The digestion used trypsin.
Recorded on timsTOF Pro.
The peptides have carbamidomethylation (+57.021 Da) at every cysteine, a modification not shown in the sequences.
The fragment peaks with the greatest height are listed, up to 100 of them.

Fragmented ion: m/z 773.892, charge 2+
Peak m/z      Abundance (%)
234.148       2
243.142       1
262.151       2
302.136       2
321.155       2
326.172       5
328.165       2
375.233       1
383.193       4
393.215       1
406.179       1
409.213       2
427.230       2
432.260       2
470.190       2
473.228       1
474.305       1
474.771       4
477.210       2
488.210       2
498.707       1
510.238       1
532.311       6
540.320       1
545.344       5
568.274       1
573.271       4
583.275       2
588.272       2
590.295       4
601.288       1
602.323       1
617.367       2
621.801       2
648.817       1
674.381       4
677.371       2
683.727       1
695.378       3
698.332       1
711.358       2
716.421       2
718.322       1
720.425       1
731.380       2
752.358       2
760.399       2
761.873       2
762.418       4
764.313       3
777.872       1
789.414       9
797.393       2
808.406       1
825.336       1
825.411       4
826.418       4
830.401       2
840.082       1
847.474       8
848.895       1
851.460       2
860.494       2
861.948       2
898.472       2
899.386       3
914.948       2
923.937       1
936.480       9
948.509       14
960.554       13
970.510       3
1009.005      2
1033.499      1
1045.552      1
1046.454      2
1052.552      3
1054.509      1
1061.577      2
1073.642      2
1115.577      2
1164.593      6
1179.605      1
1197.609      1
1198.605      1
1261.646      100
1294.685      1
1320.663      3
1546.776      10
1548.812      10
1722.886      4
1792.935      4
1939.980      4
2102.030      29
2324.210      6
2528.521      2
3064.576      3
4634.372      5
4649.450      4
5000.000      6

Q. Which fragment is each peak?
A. 262.151 y2; 326.172 internal PID; 375.233 y3; 383.193 b4; 432.260 y4; 545.344 y5; 588.272 internal PIDFD; 674.381 y6; 789.414 y7; 936.480 y8; 1033.499 y9-H2O; 1164.593 y10; 1261.646 y11; 1546.776 p

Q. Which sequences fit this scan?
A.
1. DGIPIDFDELGISR: firm, 99%

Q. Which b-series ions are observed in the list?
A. b4.

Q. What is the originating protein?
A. Ig-like domain-containing protein (OKA104_LOCUS4498, A0A813PK81, Adineta steineri), residues 1409 to 1422 (other genes whose proteins hold it: 6).

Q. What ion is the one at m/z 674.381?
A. For m/z 674.381, the assignment is y6: the last 6 residues (ELGISR), charge 1+.